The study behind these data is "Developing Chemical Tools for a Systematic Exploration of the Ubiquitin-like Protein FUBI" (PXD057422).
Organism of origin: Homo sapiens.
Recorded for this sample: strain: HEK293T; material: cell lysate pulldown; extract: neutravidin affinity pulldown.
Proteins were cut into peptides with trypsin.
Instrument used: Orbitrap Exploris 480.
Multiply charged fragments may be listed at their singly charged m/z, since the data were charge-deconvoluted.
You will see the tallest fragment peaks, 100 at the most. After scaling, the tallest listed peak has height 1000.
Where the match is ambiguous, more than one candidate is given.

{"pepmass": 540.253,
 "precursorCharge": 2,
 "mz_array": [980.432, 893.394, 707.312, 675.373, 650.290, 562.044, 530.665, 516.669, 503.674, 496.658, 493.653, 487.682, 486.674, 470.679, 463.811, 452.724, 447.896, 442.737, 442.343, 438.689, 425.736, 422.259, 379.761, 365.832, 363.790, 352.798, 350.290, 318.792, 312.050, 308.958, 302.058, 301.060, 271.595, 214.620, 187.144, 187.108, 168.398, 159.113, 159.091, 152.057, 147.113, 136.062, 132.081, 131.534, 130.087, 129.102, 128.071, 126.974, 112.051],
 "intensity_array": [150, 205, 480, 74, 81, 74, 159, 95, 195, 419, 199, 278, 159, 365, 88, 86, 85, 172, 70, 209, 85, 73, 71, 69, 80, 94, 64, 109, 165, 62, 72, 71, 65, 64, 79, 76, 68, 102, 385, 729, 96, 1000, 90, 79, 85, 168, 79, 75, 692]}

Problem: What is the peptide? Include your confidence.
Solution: VSWGSGC[+57.0215]AQK 0.99

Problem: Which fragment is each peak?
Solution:
| m/z | ion |
|---|---|
| 129.102 | y1-H2O |
| 130.087 | y1-NH3 |
| 147.113 | y1 |
| 159.091 | Imm-W |
| 159.113 | a2 |
| 187.108 | b2 |
| 438.689 | y8-NH3^2+ |
| 650.290 | y6 |
| 707.312 | y7 |
| 893.394 | y8 |
| 980.432 | y9 |

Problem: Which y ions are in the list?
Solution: y1, y6, y7, y8 and y9.